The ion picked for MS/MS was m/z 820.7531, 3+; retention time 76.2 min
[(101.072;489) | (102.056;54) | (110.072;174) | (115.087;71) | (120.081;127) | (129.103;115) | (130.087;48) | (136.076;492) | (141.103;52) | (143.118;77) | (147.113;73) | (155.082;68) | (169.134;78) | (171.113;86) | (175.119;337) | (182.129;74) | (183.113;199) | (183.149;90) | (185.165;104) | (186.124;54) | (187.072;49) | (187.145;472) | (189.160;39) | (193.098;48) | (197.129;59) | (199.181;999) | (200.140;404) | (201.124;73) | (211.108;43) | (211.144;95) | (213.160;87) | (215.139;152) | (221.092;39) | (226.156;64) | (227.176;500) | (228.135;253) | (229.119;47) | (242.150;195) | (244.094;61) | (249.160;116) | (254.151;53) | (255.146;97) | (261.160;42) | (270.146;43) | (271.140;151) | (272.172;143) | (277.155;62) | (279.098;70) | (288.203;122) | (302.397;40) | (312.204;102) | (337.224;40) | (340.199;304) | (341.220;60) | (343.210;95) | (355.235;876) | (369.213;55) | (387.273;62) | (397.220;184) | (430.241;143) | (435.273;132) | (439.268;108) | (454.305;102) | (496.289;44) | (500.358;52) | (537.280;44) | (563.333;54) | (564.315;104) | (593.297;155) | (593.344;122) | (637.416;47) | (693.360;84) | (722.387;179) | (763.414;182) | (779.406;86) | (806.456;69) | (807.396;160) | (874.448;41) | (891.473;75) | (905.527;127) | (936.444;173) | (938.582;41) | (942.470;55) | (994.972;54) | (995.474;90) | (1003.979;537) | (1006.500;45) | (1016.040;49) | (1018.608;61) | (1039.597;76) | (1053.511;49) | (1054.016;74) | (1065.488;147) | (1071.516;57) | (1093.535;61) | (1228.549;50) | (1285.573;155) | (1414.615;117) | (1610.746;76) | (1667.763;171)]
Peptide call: LIQVPK[GG]GPVEGYEENEEFLR
Match confidence: 0.99
Theoretical neutral mass: 2459.2333 Da
Precursor error: +1.7 ppm
Taxon: Homo sapiens
Order not shown by the fragments: P5-K6, P8-V9
Labelled peaks:
  101.072 imm Q
  102.056 imm E
  120.081 imm F
  136.076 imm Y
  155.082 int GP
  169.134 int VP-CO
  175.119 y1
  187.072 int EG
  193.098 int GY-CO
  197.129 int VP
  199.181 a2
  200.140 int QV-CO
  201.124 int VE-CO
  211.108 int VE-H2O
  221.092 int GY
  227.176 b2
  228.135 int QV
  229.119 int VE
  242.150 int IQ
  244.094 int EN
  254.151 int GPV
  261.160 int FL
  288.203 y2
  312.204 int PK[GG]-CO
  337.224 b3-H2O
  340.199 int PK[GG]
  341.220 int IQV
  355.235 b3
  397.220 int PK[GG]G
  435.273 y3
  439.268 int VPK[GG]
  454.305 b4
  496.289 int VPK[GG]G
  564.315 y4
  593.344 int PK[GG]GPV
  693.360 y5
  722.387 int PK[GG]GPVE
  807.396 y6
  936.444 y7
  994.972 y16-H2O++
  995.474 y16-NH3++
  1003.979 y16++
  1053.511 y17++
  1054.016 y17++ isotope
  1065.488 y8
  1228.549 y9
  1285.573 y10
  1414.615 y11
  1610.746 y13
  1667.763 y14
Another precursor seems to contribute: LGVGAATHVVIYDASDQGLYSAPR, 3+, precursor 820.75. Ions: b2 171.113, y2 272.172, y3 343.210, y4 430.241, y7 763.414, b9 806.456, y8 891.473, b10 905.527, y9 1006.500, b11 1018.608, y10 1093.535

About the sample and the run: Material from Homo sapiens was analysed. Digestion was done with trypsin. Tandem mass spectra were obtained on Q Exactive by means of HCD fragmentation.